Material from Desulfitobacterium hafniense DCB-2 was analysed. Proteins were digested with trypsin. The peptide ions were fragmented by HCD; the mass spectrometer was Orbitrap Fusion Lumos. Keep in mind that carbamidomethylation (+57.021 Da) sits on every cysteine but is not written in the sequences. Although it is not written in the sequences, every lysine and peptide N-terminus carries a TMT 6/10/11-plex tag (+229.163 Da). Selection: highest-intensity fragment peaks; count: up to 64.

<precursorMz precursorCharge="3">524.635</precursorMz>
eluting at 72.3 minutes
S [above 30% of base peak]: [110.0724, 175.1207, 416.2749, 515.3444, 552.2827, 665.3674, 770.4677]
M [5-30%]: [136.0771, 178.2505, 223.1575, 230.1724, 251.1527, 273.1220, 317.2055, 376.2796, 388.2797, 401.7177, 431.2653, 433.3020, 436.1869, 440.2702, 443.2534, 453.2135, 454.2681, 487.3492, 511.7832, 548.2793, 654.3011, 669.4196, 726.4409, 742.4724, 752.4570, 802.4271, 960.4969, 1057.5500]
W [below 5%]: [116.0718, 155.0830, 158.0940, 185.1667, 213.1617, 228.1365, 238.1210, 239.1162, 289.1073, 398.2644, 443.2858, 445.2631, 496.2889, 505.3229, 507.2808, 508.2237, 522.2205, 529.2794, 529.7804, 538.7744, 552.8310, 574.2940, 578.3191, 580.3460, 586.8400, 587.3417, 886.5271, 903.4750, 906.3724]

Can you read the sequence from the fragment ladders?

From precursor m/z 524.635 and charge 3+, the neutral mass comes to 1570.883 Da.

y series from the C-terminal end, starting value H2O + H+ (19.018):
y1 175.1207: +156.1029 = R
y3 453.2135: +278.0928 = a gap (could be D + Y, or F + M, or M + M(+15.99), in either order)
y4 552.2827: +99.0692 = V
y5 665.3674: +113.0847 = L/I
y6 802.4271: +137.0597 = H
y7 903.4750: +101.0479 = T
y8 960.4969: +57.0219 = G
y9 1057.5500: +97.0531 = P
Gap between the last y ion and the whole peptide (MH+): 514.34 = residues left unassigned

b ions read from the N-terminal end; the starting point is a proton (1.007):
b1 317.2055: +316.1982 = S with the terminal +229.16
b2 416.2749: +99.0694 = V
b3 515.3444: +99.0695 = V
b5 669.4196: +154.0752 = a gap (could be G + P, in either order)
b6 770.4677: +101.0481 = T

Reading, N- to C-terminus: SVVPGTHLV[278.0928 Da]R (unresolved stretches are given as masses). Any L could be I.

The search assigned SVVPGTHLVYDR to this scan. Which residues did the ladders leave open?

- YD: calculated 278.090, observed 278.0928
The peptide's calculated mass is 1570.867 Da.

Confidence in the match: 0.99
Labelled peaks: immonium H (110.07) | immonium Y (136.08) | internal-PG (155.08) | y1-NH3 (158.09) | y1 (175.12) | internal-LV-CO (185.17) | internal-LV (213.16) | internal-HL-CO (223.16) | whole tag (230.17) | internal-TH (239.12) | internal-HL (251.15) | y2-NH3 (273.12) | b1 (317.21) | a2 (388.28) | b2-H2O (398.26) | y6 2+ (401.72) | b2 (416.27) | y3-NH3 (436.19) | b7-H2O 2+ (445.26) | y3 (453.21) | b7 2+ (454.27) | a3 (487.35) | b3 (515.34) | y9 2+ (529.28) | y9 2+ M+1 (529.78) | y4 (552.28) | y5 (665.37) | b5 (669.42) | a6 (742.47) | b6-H2O (752.46) | b6 (770.47) | y6 (802.43) | y7 (903.48) | y8 (960.50) | y9 (1057.55)